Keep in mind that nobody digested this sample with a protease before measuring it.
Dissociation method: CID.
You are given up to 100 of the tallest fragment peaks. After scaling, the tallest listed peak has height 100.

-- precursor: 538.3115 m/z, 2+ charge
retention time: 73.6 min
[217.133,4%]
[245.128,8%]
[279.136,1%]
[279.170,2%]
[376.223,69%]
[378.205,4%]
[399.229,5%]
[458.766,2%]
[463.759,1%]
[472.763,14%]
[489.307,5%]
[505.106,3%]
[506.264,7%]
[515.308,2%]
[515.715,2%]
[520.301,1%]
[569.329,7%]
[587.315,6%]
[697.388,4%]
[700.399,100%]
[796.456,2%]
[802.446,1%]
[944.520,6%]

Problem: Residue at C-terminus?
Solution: The residue is leucine or isoleucine (L/I).

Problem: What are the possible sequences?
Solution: TRSELLPFL - very strong, 99%

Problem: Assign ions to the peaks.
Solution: internal PF-CO at 217.133, internal PF at 245.128, y2 at 279.170, y3 at 376.223, b7(2+) at 399.229, b8-H2O(2+) at 463.759, b8(2+) at 472.763, y4 at 489.307, b5 at 587.315, b6 at 700.399, b8 at 944.520

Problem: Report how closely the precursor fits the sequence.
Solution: We calculate m/z 538.3109, so the error is +1.0 ppm.

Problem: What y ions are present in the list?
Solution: y2, y3 and y4.

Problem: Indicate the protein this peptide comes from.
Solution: Serine/threonine-protein phosphatase 2A 65 kDa regulatory subunit A alpha isoform (PPP2R1A, P30153), residues 47 to 55 (other genes whose proteins hold it: 1).